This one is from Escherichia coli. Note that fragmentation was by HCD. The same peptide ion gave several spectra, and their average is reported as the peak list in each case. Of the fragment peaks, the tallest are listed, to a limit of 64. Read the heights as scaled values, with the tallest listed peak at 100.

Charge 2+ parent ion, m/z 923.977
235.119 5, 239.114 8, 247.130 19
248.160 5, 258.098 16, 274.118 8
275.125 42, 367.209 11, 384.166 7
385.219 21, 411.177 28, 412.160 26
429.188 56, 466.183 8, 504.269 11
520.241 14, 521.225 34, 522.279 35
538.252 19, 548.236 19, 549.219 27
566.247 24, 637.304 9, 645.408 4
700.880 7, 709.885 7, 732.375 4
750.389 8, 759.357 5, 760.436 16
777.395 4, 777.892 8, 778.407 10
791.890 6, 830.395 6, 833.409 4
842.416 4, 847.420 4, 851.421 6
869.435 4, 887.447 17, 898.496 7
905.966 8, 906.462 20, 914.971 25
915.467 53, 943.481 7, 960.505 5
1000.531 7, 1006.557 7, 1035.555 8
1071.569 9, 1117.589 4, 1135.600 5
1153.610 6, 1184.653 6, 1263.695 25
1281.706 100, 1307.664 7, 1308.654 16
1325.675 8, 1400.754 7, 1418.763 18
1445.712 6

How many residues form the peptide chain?
A total of 15 residues.

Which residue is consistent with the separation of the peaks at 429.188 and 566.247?
The gap equals 137.059 and corresponds to histidine (H), which has a residue mass of 137.059.

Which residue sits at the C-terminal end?
Lysine, i.e. K.

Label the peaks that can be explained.
m/z 248.160: y2 +TK
m/z 385.219: y3 +H
m/z 522.279: y4 +H
m/z 637.304: y5 +D
m/z 750.389: y6 +L
m/z 887.447: y7 +H
m/z 1000.531: y8 +I
m/z 1071.569: y9 +A
m/z 1184.653: y10 +L
m/z 1281.706: y11 +P
m/z 1418.763: y12 +H
m/z 709.885: y12^2+
m/z 429.188: b3 +QYH
m/z 566.247: b4 +H
m/z 847.420: b7 +PLA
m/z 960.505: b8 +I
m/z 1325.675: b11 +HLD
m/z 367.209: y3-H2O
m/z 504.269: y4-H2O
m/z 732.375: y6-H2O
m/z 869.435: y7-H2O
m/z 1263.695: y11-H2O
m/z 1400.754: y12-H2O
m/z 700.880: y12-H2O^2+
m/z 274.118: b2-H2O
m/z 411.177: b3-H2O
m/z 412.160: b3-NH3
m/z 548.236: b4-H2O
m/z 549.219: b4-NH3
m/z 759.357: b6-NH3
m/z 830.395: b7-NH3
m/z 943.481: b8-NH3
m/z 1307.664: b11-H2O
m/z 1308.654: b11-NH3
m/z 1445.712: b12-NH3
m/z 791.890: b13-NH3^2+
m/z 842.416: b14-NH3^2+
m/z 538.252: a4
m/z 914.971: precursor-H2O^2+
m/z 915.467: precursor-NH3^2+
m/z 235.119: internal HP
m/z 239.114: internal HT
m/z 247.130: internal HH-CO
m/z 275.125: internal HH
m/z 645.408: internal PLAIHL

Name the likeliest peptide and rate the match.
QYHHPLAIHLDHHTK
Confidence in the match: secure
Close rivals: n/a

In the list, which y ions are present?
y2, y3, y4, y5, y6, y7, y8, y9, y10, y11 and y12.